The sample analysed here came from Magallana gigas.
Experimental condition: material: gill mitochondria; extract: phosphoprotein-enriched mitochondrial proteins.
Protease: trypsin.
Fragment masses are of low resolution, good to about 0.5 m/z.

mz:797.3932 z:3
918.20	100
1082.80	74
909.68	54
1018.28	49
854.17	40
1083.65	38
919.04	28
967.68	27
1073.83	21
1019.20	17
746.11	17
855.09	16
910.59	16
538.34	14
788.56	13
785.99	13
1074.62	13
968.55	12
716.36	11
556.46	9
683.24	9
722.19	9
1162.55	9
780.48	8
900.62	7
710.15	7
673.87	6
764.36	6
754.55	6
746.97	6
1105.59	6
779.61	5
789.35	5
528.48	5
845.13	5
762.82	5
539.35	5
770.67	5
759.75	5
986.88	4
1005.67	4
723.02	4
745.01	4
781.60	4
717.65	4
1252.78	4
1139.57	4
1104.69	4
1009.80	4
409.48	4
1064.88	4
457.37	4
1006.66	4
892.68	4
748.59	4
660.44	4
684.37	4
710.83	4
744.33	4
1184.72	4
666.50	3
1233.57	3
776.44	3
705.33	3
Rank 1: LLETVQDTGNYLQNGLHEM(ox)AK
Chance of being right: 90%
Error: -0.3 ppm; Explained intensity: 46%; Bonds covered: 8 of 20; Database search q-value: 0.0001; Measured neutral mass: 2389.158 Da; Order taken from the database: D7-T8, G9-N10, Y11-G15, L16-K21
Annotated peaks: y6 at 744.33 | y11++ at 660.44 | y13++ at 746.11 | y15++ at 854.17 | y16++ at 918.20 | y17++ at 967.68 | y18++ at 1018.28 | y19++ at 1082.80 | y19+++ at 722.19 | b4 at 457.37 | b5 at 556.46 | b8 at 900.62 | b5-H2O at 538.34 | b5-H2O M+1 at 539.35